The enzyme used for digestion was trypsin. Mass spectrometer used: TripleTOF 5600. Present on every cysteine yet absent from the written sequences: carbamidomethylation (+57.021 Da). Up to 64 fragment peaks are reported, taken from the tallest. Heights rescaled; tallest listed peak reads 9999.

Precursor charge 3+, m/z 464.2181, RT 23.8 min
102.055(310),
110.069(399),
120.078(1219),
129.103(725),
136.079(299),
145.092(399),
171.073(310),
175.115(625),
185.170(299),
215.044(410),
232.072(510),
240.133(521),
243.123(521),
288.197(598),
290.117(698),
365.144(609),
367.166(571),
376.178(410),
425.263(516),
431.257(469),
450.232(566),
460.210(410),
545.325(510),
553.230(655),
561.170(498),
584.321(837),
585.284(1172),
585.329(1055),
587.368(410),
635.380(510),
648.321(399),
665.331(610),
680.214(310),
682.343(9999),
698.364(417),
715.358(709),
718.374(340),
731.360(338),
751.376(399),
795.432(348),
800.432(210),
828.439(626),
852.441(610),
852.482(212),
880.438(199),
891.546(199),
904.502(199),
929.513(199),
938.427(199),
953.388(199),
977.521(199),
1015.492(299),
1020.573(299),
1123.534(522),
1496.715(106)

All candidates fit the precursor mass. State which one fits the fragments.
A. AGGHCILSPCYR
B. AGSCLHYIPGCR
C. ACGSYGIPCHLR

Choose C, ACGSYGIPCHLR.

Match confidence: confident, 99%
Peak identities: y5 682.343 | y4 585.284 | y1 175.115 | y5-NH3 665.331 | y7 852.441 | int GSYG 365.144 | y2 288.197 | y3 425.263 | b2 232.072 | imm H 110.069 | y6 795.432 | y8 1015.492